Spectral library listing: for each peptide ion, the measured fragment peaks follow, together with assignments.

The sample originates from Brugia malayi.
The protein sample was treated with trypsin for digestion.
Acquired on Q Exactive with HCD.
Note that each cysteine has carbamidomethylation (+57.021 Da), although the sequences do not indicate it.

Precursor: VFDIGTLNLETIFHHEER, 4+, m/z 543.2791
101.07[482]; 102.06[814] immonium E;
110.07[5195] immonium H; 120.08[10000] immonium F;
127.95[402]; 128.11[419];
129.10[857]; 136.08[967];
138.09[433]; 140.07[441];
141.10[468]; 155.12[900];
155.73[424]; 158.09[643] y1-NH3;
166.09[488]; 167.09[629];
171.11[506] internal-IG; 173.13[511];
175.12[2271] y1; 183.11[918];
187.14[1564] internal-TL-CO; 200.14[1110] internal-LN-CO;
201.12[3835] internal-DI-CO; 213.09[475];
215.14[502] internal-TL; 217.06[418];
219.15[1963] a2; 228.13[840] internal-LN;
229.12[923] internal-DI; 243.13[814] internal-LE;
247.14[541] b2; 249.10[464] internal-HE-H2O;
249.14[436]; 254.15[699];
263.10[894] internal-FD; 267.11[922] internal-HE;
267.53[484]; 275.12[680] internal-HH;
285.13[657] internal-FH; 286.14[782] internal-DIG;
301.18[473]; 304.16[1498] y2;
326.17[546]; 354.16[704] y5^2+;
362.17[914] b3; 378.14[889];
386.16[685]; 433.20[693] y3;
534.76[666] y8^2+; 553.23[505] y4-NH3;
570.26[2098] y4; 586.29[499];
599.28[866] y9^2+; 655.82[785] y10^2+;
707.32[1348] y5; 712.85[740] y11^2+;
713.35[812] y11^2+ 13C; 848.42[945] y14^2+;
854.38[2040] y6; 981.95[525];
1027.89[527]; 1366.68[657];
1644.84[572]; 1882.34[634]
How sure: almost certain

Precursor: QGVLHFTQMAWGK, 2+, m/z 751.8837
101.07[1398] a1; 103.05[715];
110.07[3848] immonium H; 119.05[726];
120.08[10000] immonium F; 129.07[436];
129.10[1660] y1-H2O; 130.06[939];
130.09[1266] y1-NH3; 132.08[479];
136.08[7803]; 141.10[892];
143.12[419]; 147.11[954] y1;
157.10[444] internal-GV; 158.09[474] a2;
159.09[2537] immonium W; 165.05[792];
167.09[510]; 168.08[753] b2-H2O;
169.06[480] b2-NH3; 169.10[752];
173.13[534]; 175.12[488];
182.08[1129]; 183.11[569];
183.15[433]; 185.09[743];
185.16[554]; 186.09[1753] b2;
186.12[1031] y2-H2O; 197.13[627];
201.12[747]; 204.13[1194] y2;
214.12[693]; 215.14[443];
228.13[526]; 230.11[436] internal-TQ;
231.11[423]; 239.11[547];
240.13[424]; 249.16[2871];
276.10[637]; 277.15[2864];
282.11[1107]; 285.13[642] internal-HF;
285.15[955] b3; 300.12[2477];
329.15[1605]; 376.22[466];
385.21[445]; 390.21[674] y3;
413.20[663]; 416.26[459];
490.28[544]; 496.24[932];
518.27[760] b5-NH3; 595.31[416];
742.88[1151] p-H2O^2+; 743.37[3362] p-NH3^2+;
964.54[460]; 968.46[664] y8;
1025.48[452] b9-NH3; 1173.60[480]
How sure: almost certain

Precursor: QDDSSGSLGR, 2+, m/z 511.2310
101.07[2385] a1; 102.06[1101];
110.07[2441]; 112.09[1696] immonium R-NH3;
115.05[3569]; 116.07[2088];
129.07[1337]; 129.10[8180];
130.05[1112]; 130.09[3892];
131.08[1178]; 136.08[10000];
139.05[1440]; 143.08[1363];
147.11[6277]; 154.10[1986];
155.08[1461]; 157.06[8754];
158.09[3631] y1-NH3; 171.08[3480];
172.11[1466]; 173.13[7200];
175.07[5704]; 175.12[5881] y1;
181.06[4387]; 181.10[2100];
185.05[2161]; 189.09[1427];
198.09[3929]; 199.07[1953];
201.12[2275]; 203.07[5693];
214.08[1169] internal-SSG-H2O; 215.11[2544] y2-NH3;
226.08[3347] b2-H2O; 226.15[2056];
227.07[3629] b2-NH3; 232.09[1326] internal-SSG;
232.14[3684] y2; 244.09[1120] b2;
244.16[7211]; 258.11[1118];
268.09[1070]; 268.13[2291];
310.17[4554]; 331.20[2235];
341.11[1839] b3-H2O; 342.09[2226] b3-NH3;
345.22[2177] y3; 391.71[1062];
429.12[1532] b4-NH3; 432.26[2546] y4;
458.23[2933]; 489.28[9463] y5;
501.74[1413]; 502.22[9833] p-H2O^2+;
529.30[5594]; 576.31[7112] y6;
630.35[1969]; 663.34[5469] y7;
717.38[2826]; 778.37[3639] y8;
818.42[3032]; 893.39[1551] y9
How sure: almost certain

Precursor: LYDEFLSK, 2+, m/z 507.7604
101.07[271]; 102.06[294] immonium E;
103.05[200]; 110.07[844];
119.05[576]; 120.08[3752] immonium F;
129.10[1453] y1-H2O; 130.06[172];
130.09[754] y1-NH3; 136.08[10000] immonium Y;
143.12[799]; 147.11[883] y1;
167.09[617]; 171.11[497];
173.13[153] internal-LS-CO; 175.12[356];
181.06[276]; 185.06[161];
185.16[534]; 199.07[217];
199.11[163]; 201.12[514] internal-LS;
213.16[157]; 216.13[483] y2-H2O;
217.08[1138] internal-DE-CO; 221.13[841];
231.11[235]; 233.09[447];
233.16[419] internal-FL-CO; 234.14[1997] y2;
235.12[211]; 237.12[538];
245.08[2922] internal-DE; 249.12[379] internal-EF-CO;
249.16[3413] a2; 251.10[500] internal-YD-CO;
259.11[156] internal-EF-H2O; 261.16[196] internal-FL;
274.17[425]; 276.18[222];
277.12[278] internal-EF; 277.15[555] b2;
279.10[1159] internal-YD; 341.22[177];
347.23[704] y3; 364.15[207];
392.14[1187] internal-DEF; 392.18[150] b3;
408.14[598] internal-YDE; 494.30[580] y4;
505.23[197] internal-DEFL; 516.30[164];
555.21[163] internal-YDEF; 555.75[155];
623.34[454] y5; 631.33[234];
633.33[171]; 730.40[191];
732.40[150]; 738.36[3816] y6;
766.41[511]; 843.48[153];
845.49[218]; 901.43[1821] y7
How sure: almost certain

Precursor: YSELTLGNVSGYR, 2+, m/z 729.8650
101.07[300]; 102.06[1603] immonium E;
112.09[301] immonium R-NH3; 115.09[312];
116.07[286]; 119.05[662];
120.08[354]; 126.05[417];
127.05[325]; 136.08[10000] immonium Y;
158.09[778] y1-NH3; 169.13[320];
172.07[735] internal-GN; 175.12[1841] y1;
178.09[1142]; 179.05[869];
186.12[327]; 187.14[1321] internal-LT-CO;
189.09[601] internal-SE-CO; 193.10[616];
195.11[318]; 197.13[1179] internal-LT-H2O;
199.07[905] internal-SE-H2O; 206.09[364];
215.14[1747] internal-LT; 216.07[1056];
217.08[1384] internal-SE; 223.11[1871] a2;
225.12[556] internal-EL-H2O; 226.12[351];
233.09[3191] b2-H2O; 237.12[382];
243.13[442] internal-EL; 249.16[399];
251.10[1267] b2; 276.10[2112];
285.16[425] internal-LGN; 308.16[285];
321.15[480] y2-NH3; 326.17[526];
330.17[707] internal-SEL; 334.14[367];
362.13[2313] b3-H2O; 378.18[314] y3-NH3;
380.14[1124] b3; 395.20[675] y3;
413.20[541]; 465.21[420] y4-NH3;
482.23[1632] y4; 493.23[473] b4;
558.25[417]; 576.27[586] b5-H2O;
581.30[807] y5; 594.28[330] b5;
689.35[362] b6-H2O; 695.35[999] y6;
720.86[431] p-H2O^2+; 735.34[319] y7-NH3;
752.37[6621] y7; 865.45[4065] y8;
890.42[452]; 966.50[4900] y9;
1079.58[1357] y10; 1208.62[572] y11
How sure: almost certain